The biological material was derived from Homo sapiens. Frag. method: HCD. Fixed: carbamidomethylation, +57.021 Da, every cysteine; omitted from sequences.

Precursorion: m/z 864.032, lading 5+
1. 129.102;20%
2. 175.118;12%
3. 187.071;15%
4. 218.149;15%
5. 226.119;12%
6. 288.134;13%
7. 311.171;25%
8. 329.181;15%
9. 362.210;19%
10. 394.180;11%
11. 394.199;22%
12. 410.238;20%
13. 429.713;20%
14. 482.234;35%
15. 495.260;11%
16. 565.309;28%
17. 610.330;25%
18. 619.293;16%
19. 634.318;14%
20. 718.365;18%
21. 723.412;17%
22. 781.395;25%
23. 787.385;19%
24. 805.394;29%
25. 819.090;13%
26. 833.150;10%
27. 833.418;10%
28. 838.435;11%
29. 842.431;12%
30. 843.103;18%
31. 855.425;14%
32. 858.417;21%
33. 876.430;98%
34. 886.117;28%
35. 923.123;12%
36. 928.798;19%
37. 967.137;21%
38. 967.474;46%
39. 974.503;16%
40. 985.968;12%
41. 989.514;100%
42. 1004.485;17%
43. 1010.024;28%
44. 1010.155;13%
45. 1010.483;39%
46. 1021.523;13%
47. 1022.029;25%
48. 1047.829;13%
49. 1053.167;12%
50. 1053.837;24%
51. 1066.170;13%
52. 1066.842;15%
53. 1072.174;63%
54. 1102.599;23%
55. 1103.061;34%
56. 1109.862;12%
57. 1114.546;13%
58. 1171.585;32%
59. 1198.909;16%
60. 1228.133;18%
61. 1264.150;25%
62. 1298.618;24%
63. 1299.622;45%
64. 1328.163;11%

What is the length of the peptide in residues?
Number of residues: 37.

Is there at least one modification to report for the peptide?
Yes, report carbamylation on the N-terminus.

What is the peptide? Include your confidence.
[+43.0058]-VNHPQVSALLGEEDEEALHYLTRVEVTEFEDIKSGYR (prob. 0.99)

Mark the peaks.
[(175.118, "y1"), (187.071, "int. GE"), (226.119, "int. PQ"), (362.210, "y6^2"), (394.180, "b3"), (394.199, "b7-H2O^2"), (429.713, "b8-H2O^2"), (482.234, "y4"), (495.260, "b9^2"), (610.330, "y5"), (619.293, "b5"), (718.365, "b6"), (723.412, "y6"), (781.395, "y19^3"), (787.385, "b7-H2O"), (805.394, "b7"), (819.090, "y20^3"), (838.435, "y7"), (858.417, "b8-H2O"), (876.430, "b8"), (928.798, "y23^3"), (967.137, "y24^3"), (967.474, "y8"), (989.514, "b9"), (1010.155, "y25^3"), (1010.483, "y25^3 M+1"), (1021.523, "y17^2"), (1022.029, "y17^2 M+1"), (1053.167, "y26^3"), (1072.174, "y27^3"), (1102.599, "b10"), (1103.061, "y18^2"), (1109.862, "y28^3"), (1114.546, "y9"), (1171.585, "y19^2"), (1228.133, "y20^2"), (1328.163, "y22^2")]

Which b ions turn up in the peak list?
b3, b5, b6, b7, b8, b9 and b10.

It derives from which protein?
Protein SET (SET, Q01105), residues 100 to 136.

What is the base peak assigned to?
At m/z 989.514 the ion is b9, which denotes the first 9 residues (VNHPQVSAL), charge 1+.

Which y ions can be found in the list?
y1, y4, y5, y6, y7, y8, y9, y17, y18, y19, y20, y22, y23, y24, y25, y26, y27 and y28.